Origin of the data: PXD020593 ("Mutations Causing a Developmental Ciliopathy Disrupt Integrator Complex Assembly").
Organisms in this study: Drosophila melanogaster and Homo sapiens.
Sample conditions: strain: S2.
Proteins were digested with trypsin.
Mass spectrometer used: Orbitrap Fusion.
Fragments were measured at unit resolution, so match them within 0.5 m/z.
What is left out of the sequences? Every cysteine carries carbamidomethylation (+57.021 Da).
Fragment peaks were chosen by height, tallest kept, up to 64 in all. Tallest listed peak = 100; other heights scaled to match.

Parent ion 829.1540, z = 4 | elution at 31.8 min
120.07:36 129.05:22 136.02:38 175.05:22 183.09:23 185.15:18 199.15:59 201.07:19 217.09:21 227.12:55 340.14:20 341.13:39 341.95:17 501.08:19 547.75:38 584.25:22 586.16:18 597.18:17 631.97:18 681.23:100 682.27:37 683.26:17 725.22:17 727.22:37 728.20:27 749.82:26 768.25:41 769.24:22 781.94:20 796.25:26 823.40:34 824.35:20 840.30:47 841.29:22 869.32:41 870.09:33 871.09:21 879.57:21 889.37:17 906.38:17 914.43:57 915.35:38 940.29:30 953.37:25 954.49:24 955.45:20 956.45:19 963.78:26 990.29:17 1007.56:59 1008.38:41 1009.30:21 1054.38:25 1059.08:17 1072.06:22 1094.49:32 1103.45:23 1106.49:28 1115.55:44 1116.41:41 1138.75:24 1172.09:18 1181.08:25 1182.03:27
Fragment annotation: 120.07 F immonium; 136.02 Y immonium; 175.05 y1; 199.15 a2; 227.12 b2; 340.14 b3; 341.13 y5^2+; 584.25 y4; 586.16 y14^3+ or b11^2+; 681.23 y5; 682.27 y5 iso1; 749.82 y12^2+; 768.25 y6; 769.24 y6 iso1; 869.32 y7; 914.43 y15^2+; 940.29 y8; 963.78 y16^2+; 1007.56 y17^2+; 1072.06 y18^2+; 1103.45 y9; 1106.49 y19-18^2+ or b20^2+; 1115.55 y19^2+
Rank 1: LLLANADIIM(ox)SESVAEEHEEYATSPFYVR - 0.99
Modified residues: oxidation on M10; Elemental formula: C147H225N35O50S; Mass error: +0.3 ppm; Backbone bonds with an ion: 15 of 28; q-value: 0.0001; From protein: Eukaryotic translation initiation factor 3 subunit C (eIF3c, A1ZAX1); Observed mass: 3312.587 Da